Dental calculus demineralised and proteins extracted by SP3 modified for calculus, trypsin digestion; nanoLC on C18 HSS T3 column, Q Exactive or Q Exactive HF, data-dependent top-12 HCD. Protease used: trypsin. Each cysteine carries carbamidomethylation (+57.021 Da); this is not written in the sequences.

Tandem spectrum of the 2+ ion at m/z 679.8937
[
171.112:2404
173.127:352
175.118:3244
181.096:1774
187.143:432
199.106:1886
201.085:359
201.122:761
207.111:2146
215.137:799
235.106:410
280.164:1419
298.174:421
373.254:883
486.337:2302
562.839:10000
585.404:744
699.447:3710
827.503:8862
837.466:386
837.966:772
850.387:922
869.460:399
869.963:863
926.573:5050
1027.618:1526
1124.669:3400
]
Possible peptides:
* FSPTVQNVIVVR, very strong
Mods: none | Monoisotopic mass: 1357.7718 Da | Error: +0.8 ppm | Matched intensity: 91% | Backbone bonds with an ion: 9 of 11 | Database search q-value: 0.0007 | Neutral mass: 1357.773 Da
Peak labels: {"171.11": "internal PT-CO", "173.13": "internal TV-CO", "175.12": "y1", "181.10": "internal PT-H2O", "199.11": "internal PT", "201.12": "internal TV", "207.11": "a2", "235.11": "b2", "280.16": "internal PTV-H2O", "298.17": "internal PTV", "373.25": "y3", "486.34": "y4", "562.84": "y10++", "585.40": "y5", "699.45": "y6", "827.50": "y7", "926.57": "y8", "1027.62": "y9", "1124.67": "y10"}